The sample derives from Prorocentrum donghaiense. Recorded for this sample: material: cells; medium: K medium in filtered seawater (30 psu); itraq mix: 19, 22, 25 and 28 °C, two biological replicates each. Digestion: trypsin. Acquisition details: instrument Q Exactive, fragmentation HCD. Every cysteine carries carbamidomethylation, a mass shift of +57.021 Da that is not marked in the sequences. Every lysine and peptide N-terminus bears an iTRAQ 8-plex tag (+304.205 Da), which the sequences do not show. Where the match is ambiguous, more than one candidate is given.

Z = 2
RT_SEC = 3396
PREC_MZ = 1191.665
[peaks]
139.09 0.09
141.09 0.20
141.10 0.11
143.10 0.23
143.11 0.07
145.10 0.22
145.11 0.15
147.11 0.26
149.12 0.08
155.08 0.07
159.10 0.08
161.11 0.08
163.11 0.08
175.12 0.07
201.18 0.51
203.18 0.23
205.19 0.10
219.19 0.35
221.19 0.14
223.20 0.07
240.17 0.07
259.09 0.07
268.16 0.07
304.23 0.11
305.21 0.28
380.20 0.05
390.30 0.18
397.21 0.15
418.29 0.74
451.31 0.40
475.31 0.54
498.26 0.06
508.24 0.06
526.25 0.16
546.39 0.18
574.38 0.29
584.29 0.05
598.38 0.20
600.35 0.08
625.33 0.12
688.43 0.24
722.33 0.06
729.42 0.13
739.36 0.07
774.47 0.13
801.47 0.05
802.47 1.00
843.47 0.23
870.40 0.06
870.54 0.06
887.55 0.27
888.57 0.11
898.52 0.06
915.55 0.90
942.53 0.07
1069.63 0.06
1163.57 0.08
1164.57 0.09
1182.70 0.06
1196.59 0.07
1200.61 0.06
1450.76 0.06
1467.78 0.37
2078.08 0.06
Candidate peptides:
1) LGVNNIPGIEEVNMFK, 0.99
Theoretical neutral mass: 2381.3238 Da | Matched intensity: 61% | Cleavages seen: 13 of 15 | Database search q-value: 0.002 | Protein match: Nascent polypeptide-associated complex subunit beta (PCOR1329_LOCUS74879, A0ABN9XA52) | Protein positions: 65-80 | Precursor neutral mass: 2381.315 Da | Order taken from the database: P7-G8
Fragment assignments: 802.47: b5, 915.55: b6, 418.29: b1, 475.31: b2, 451.31: y1, 1467.78: y10, 574.38: b3, 305.21: cleaved tag, 887.55: a6, 688.43: b4, 843.47: y4, 598.38: y2, 546.39: a3, 390.30: a1, 526.25: int. PGIEE, 397.21: int. PGIE, 774.47: a5, 729.42: y3, 155.08: int. PG, 942.53: y5, 259.09: int. EE, 268.16: int. IPG, 898.52: b6-NH3, 1200.61: y7, 1069.63: b8, 1450.76: y10-NH3, 1182.70: b9